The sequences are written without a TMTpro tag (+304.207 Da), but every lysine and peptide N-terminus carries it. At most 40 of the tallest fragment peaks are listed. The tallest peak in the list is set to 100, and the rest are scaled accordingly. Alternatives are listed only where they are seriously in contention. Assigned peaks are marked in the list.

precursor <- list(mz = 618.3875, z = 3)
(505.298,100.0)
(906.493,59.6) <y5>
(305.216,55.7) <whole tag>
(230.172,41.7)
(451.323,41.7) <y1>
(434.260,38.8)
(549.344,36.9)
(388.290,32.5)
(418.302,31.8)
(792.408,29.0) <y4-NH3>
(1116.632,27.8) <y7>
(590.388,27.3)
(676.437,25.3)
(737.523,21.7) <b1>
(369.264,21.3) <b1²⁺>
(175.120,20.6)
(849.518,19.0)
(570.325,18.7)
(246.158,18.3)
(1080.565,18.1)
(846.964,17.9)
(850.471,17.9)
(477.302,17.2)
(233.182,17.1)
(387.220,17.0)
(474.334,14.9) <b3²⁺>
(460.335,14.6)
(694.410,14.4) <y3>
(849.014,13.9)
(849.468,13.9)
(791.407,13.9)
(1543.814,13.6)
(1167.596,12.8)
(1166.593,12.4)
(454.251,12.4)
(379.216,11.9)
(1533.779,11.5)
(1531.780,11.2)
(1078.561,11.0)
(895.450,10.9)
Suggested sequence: KPIPDDQK, fairly high, 95%
Monoisotopic mass: 1852.1240 Da
Share of listed intensity explained: 30%
Backbone bonds with an ion: 4 of 7
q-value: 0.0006
Taxon: Mus musculus
Precursor neutral mass: 1852.141 Da
Stretches of unproven order: P2-I3, P4-D5, D6-Q7

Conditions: The sample was prepared from Mus musculus. Peptides were generated by digestion with trypsin. Instrument: Orbitrap Exploris 480; fragmentation: HCD.